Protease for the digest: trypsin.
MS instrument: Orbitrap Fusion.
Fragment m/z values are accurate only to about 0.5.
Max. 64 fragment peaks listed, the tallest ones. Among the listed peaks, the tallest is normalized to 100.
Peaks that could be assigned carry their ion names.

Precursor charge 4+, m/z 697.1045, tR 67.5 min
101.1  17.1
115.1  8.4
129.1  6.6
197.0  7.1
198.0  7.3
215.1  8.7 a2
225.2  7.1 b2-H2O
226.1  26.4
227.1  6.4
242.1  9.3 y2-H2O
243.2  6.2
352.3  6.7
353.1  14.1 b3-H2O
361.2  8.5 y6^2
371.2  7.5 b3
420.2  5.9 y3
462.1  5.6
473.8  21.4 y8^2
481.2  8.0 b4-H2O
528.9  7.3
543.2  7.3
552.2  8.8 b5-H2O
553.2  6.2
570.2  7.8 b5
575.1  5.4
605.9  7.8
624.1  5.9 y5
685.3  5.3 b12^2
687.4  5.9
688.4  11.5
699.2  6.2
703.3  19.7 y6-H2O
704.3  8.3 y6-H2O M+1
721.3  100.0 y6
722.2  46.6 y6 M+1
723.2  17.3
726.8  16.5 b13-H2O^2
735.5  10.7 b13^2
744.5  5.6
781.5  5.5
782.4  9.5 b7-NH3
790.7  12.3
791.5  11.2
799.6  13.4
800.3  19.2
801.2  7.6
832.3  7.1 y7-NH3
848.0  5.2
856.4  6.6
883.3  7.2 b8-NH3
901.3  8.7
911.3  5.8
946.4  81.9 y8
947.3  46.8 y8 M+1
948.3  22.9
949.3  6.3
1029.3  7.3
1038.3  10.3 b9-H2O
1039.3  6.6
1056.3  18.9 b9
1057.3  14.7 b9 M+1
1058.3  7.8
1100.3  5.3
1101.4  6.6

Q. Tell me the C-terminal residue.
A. K, that is, lysine.

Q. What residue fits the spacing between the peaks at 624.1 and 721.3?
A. A difference of 97.2 is observed; it matches proline (P), residue mass 97.1.

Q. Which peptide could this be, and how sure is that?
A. ELQQAQTTRPESTQIQPQPGFC[+57.0215]IK (confidence 0.99)

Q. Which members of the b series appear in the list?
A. b3, b5, b9, b12 and b13.

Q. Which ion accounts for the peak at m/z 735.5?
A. m/z 735.5 is assigned as b13^2, that is, the first 13 residues (ELQQAQTTRPEST), charge 2+.

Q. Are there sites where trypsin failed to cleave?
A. The peptide contains none.

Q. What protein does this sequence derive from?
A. PIH1 domain-containing protein 1 (PIH1D1, Q9NWS0), residues 34 to 57.